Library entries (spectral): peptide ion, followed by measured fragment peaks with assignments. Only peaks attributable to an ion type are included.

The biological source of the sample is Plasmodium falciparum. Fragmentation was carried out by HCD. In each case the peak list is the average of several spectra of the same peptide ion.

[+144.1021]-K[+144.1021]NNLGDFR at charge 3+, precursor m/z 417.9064
145.109=8 cleaved tag
157.108=3 y1-H2O
158.092=8 y1-NH3
175.119=16 y1
209.157=4 b1++
266.178=8 b2++
304.177=4 y2-H2O
305.161=18 y2-NH3
314.686=4 b3-NH3++
322.187=100 y2
323.201=26 b3++
323.698=5 b3++ M+1
324.194=2 b3++ M+2
379.741=5 b4++
399.740=3 b5-NH3++
408.252=9 b5++
412.230=2 prec-NH3+++
457.252=16 b6-NH3++
465.766=38 b6++
477.209=4 y4-NH3
494.236=11 y4
607.320=8 y5
617.396=2 a3
645.393=14 b3
646.406=2 b3 M+1
721.361=3 y6
818.378=2 y7-NH3
835.405=4 y7
Est. probability: 99%

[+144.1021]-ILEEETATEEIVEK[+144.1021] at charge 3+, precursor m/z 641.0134
145.107=11 cleaved tag
203.102=2 internal-ET-CO
213.087=5 internal-ET-H2O
231.097=3 internal-ET
241.082=7 internal-EE-H2O
258.193=5 b1
259.092=2 internal-EE
274.188=2 y1-NH3
291.215=59 y1
371.277=3 b2
402.247=43 y2-H2O
420.258=45 y2
500.319=21 b3
519.326=100 y3
601.370=3 a4
611.352=3 b4-H2O
629.364=33 b4
632.410=30 y4
730.411=3 a5
740.391=4 b5-H2O
743.445=3 y5-H2O
758.405=30 b5
761.452=11 y5
841.442=23 b6-H2O
859.450=15 b6
890.492=5 y6
912.477=11 b7-H2O
930.487=9 b7
991.544=3 y7
1013.529=6 b8-H2O
Est. probability: 99%

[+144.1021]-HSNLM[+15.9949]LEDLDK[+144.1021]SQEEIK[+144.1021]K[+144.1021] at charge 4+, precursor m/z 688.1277
291.216=16 y1
338.751=21 y3++
403.272=5 y4++
474.627=41 y8+++
483.242=11 b3
512.971=5 y9+++
550.665=45 y10+++
563.410=9 y2
568.334=5 a4
589.007=15 y11+++
596.327=27 b4
644.370=7 internal-EEIK[+144.1021]
669.715=5 y13+++
672.128=100 prec-CH4SO++++
672.378=95 prec-CH4SO++++ M+1
679.370=12 b5-CH4SO
683.622=25 prec-H2O++++
683.870=19 prec-NH3++++
711.437=9 y8++
768.955=7 y9++
823.449=10 y17+++
825.494=9 y10++
883.006=8 y11++
883.503=9 y11++ M+1
947.532=5 y12++
1004.072=7 y13++
Est. probability: 99%